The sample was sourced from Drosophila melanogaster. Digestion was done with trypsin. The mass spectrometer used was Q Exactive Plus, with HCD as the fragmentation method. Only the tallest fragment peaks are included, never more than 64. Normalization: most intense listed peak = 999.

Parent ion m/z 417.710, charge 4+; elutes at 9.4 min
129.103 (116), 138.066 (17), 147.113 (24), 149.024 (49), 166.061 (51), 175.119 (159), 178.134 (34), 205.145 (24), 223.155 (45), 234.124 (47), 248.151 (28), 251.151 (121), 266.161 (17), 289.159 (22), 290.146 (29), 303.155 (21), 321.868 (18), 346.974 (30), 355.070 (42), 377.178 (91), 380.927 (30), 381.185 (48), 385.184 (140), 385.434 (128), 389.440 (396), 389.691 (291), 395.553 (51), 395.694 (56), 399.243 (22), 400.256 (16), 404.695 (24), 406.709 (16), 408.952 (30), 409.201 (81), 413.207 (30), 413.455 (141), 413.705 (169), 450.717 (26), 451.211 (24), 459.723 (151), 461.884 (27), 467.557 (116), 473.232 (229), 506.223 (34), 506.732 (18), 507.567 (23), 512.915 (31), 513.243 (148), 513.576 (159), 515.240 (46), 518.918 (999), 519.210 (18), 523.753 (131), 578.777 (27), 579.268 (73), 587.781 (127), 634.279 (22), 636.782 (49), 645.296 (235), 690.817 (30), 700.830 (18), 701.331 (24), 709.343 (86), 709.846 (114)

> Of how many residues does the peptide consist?
13 residues long.

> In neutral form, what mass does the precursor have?
Computed: 1666.811 Da. Method: (m/z − 1.00728) × 4.

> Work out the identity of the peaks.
[(518.918, "y12+++"), (389.440, "y12++++"), (389.691, "y12++++ 13C"), (645.296, "y10++"), (473.232, "y11+++"), (413.705, "prec-NH3++++ 13C"), (175.119, "y1"), (459.723, "y7++"), (413.455, "prec-NH3++++"), (385.184, "int. QQQ"), (523.753, "y8++"), (587.781, "y9++"), (251.151, "b2"), (709.846, "y11++ 13C"), (377.178, "y3"), (709.343, "y11++"), (579.268, "y9-NH3++"), (395.694, "y6++"), (636.782, "y10-NH3++"), (515.240, "y8-NH3++"), (223.155, "a2"), (506.223, "y4"), (413.207, "prec-H2O++++"), (290.146, "y2"), (578.777, "y9-H2O++"), (450.717, "y7-H2O++"), (701.331, "y11-NH3++ 13C"), (451.211, "y7-NH3++"), (634.279, "y5"), (303.155, "b5-NH3++"), (700.830, "y11-NH3++"), (266.161, "int. HK")]

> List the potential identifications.
LHKDQQQRQESDR
Match probability: 99%